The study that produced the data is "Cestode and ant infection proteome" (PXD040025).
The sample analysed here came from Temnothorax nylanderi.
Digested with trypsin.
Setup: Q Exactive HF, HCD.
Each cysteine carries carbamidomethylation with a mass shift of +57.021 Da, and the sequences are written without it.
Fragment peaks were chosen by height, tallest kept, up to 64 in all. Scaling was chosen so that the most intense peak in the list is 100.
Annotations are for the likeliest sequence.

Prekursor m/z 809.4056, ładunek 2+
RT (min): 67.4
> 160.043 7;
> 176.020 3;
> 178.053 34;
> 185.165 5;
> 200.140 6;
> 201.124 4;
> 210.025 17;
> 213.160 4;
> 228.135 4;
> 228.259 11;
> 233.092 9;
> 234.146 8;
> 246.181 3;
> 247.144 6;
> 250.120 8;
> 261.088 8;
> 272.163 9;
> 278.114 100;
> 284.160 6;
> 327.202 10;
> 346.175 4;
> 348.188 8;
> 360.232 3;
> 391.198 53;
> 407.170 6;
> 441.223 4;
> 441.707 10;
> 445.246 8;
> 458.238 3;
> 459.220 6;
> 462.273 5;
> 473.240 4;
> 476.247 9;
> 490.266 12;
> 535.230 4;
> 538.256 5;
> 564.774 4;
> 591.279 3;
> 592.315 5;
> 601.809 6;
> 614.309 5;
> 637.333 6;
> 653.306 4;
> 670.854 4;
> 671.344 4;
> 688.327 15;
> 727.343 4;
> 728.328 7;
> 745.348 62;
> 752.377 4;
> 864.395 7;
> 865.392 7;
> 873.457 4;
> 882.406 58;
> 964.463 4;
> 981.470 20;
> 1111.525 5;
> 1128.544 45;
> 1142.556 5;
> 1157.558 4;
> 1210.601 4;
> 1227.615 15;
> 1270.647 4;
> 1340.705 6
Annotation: 185.17: internal LV-CO, 200.14: internal NL-CO, 213.16: internal LV, 228.14: internal NL, 234.15: y(2), 247.14: internal VF, 250.12: a(2), 261.09: b(2)-NH3, 278.11: b(2), 327.20: internal NLV, 348.19: y(3), 360.23: internal LVF, 391.20: b(3), 407.17: internal HGPD, 441.22: internal FVHG, 441.71: y(8)²⁺, 458.24: y(4)-H2O, 459.22: y(4)-NH3, 462.27: a(4), 473.24: b(4)-NH3, 476.25: y(4), 490.27: b(4), 564.77: y(10)²⁺, 591.28: y(5), 614.31: y(11)²⁺, 637.33: b(5), 670.85: y(12)²⁺, 688.33: y(6), 727.34: y(7)-H2O, 728.33: y(7)-NH3, 745.35: y(7), 864.40: y(8)-H2O, 865.39: y(8)-H2O iso1, 873.46: b(7), 882.41: y(8), 981.47: y(9), 1111.53: y(10)-NH3, 1128.54: y(10), 1142.56: b(10), 1227.62: y(11), 1340.71: y(12)
Candidate: YNLVFVHGPDQNSK [very strong, 99%]
Mods: none
Chemical formula: C73H108N20O22
Monoisotopic mass: 1616.7947 Da
Precursor neutral mass: 1616.797 Da
Order not shown by the fragments: Y1-N2, S13-K14